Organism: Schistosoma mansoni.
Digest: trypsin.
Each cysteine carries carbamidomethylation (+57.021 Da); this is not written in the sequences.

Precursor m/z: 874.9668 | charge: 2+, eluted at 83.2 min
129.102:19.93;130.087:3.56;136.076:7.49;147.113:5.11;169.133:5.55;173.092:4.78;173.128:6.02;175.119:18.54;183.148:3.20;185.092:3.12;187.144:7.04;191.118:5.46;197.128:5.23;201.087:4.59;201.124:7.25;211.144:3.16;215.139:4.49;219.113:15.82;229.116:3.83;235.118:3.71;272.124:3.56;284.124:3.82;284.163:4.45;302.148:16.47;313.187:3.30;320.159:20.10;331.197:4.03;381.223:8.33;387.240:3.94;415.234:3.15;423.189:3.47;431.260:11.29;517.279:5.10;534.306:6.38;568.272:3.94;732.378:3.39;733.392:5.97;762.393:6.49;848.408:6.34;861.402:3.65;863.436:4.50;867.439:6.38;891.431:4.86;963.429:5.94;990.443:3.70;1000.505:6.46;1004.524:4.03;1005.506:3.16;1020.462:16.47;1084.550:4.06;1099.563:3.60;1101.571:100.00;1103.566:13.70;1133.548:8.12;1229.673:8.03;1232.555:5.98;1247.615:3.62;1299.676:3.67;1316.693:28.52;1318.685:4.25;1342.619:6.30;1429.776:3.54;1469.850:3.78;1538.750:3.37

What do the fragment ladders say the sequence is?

From precursor m/z 874.9668 and charge 2+, the neutral mass comes to 1747.919 Da.

Start at 19.018 (water plus a proton) and follow the y series from the C-terminus:
y1 175.119: +156.101 = R
y 534.306: +359.187 = a gap that this step does not resolve
y 762.393: +228.087 = a gap (could be M + P, or N + N, in either order)
y 891.431: +129.038 = E
y 1004.524: +113.093 = L/I
y 1101.571: +97.047 = P
y 1229.673: +128.102 = K
y 1316.693: +87.020 = S
y 1429.776: +113.083 = L/I
The last y ion falls 319.15 short of MH+, which corresponds to a gap (could be R + Y, in either order)

b series, read from the N-terminus, beginning at a proton (1.007):
b2 219.113: +218.106 = a gap (could be A + F, in either order)
b3 320.159: +101.046 = T

Partial sequence: {218.106}TLSKPLE{228.087}{359.187}R. L = Leu or Ile.

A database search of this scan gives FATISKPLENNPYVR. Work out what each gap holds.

FA accounts for the 218.106 gap (calc. 218.106).
NN accounts for the 228.087 gap (calc. 228.086).
PYV accounts for the 359.187 gap (calc. 359.185).
The whole peptide comes to 1747.926 Da, against 1747.919 measured.

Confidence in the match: firm
Labelled peaks:
imm Y 136.076
internal AT 173.092
internal IS-CO 173.128
y1 175.119
internal PL-CO 183.148
internal TI-CO 187.144
a2 191.118
internal TI-H2O 197.128
internal IS 201.124
internal PL 211.144
internal TI 215.139
b2 219.113
b3-H2O 302.148
internal SKP 313.187
b3 320.159
b4-H2O 415.234
y4-NH3 517.279
y4 534.306
internal PLENN 568.272
y6 762.393
y7 891.431
y8 1004.524
y9 1101.571
y10 1229.673
y11-NH3 1299.676
y11 1316.693
y12 1429.776